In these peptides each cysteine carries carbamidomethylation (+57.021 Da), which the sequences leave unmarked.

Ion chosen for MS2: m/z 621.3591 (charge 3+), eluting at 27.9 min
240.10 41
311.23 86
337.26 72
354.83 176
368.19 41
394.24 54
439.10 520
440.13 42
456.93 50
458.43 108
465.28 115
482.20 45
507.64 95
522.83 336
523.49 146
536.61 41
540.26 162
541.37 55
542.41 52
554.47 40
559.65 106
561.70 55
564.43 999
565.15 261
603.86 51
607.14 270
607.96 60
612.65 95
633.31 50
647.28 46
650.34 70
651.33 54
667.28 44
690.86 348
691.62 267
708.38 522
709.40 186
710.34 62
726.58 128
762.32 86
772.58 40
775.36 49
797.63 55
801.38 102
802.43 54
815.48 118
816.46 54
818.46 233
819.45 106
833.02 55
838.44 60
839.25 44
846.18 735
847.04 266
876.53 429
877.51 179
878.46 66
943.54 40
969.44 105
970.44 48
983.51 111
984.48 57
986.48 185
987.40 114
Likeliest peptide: (carb)-KPAAAPAPAPAPAPAPAKPK
Reliability: 0.85
PTMs: carbamylation on the N-terminus; Chemical formula: C86H140N24O22; Mass error: -1.0 ppm; Explained intensity: 63%; Bond coverage: 10 of 19; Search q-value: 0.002; From protein: Myosin light chain 1/3, skeletal muscle isoform (Myl1, P05977); Organism: Mus musculus; Precursor neutral mass: 1861.055 Da; Residues the ladder does not order: P6-A7, P8-A9, P12-A13, P14-A15, P16-K20
Peak labels: 540.26 [y5+]; 708.38 [y7+]; 354.83 [y7++]; 876.53 [y9+]; 522.83 [y11++]; 607.14 [y13++]; 690.86 [y15++]; 726.58 [y16++]; 797.63 [y18++]; 846.18 [y19++]; 564.43 [y19+++]; 482.20 [b5+]; 650.34 [b7+]; 818.46 [b9+]; 458.43 [b10++]; 986.48 [b11+]; 394.24 [b4-NH3+]; 969.44 [b11-NH3+]; 465.28 [b5-NH3+ or y10-H2O++]; 762.32 [y17++ or y8-NH3+]; 541.37 [y5+ 13C]; 709.40 [y7+ 13C]; 819.45 [b9+ 13C]; 877.51 [y9+ 13C]; 970.44 [b11-NH3+ 13C]; 987.40 [b11+ 13C]

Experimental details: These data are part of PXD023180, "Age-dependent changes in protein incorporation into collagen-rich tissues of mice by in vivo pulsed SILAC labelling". Biological source: Mus musculus. Conditions of this sample: treatment: pulsed SILAC heavy lysine diet. Enzyme used for proteolysis: trypsin. Tandem mass spectra were obtained by CID. Expect fragment mass errors of up to 0.5 m/z.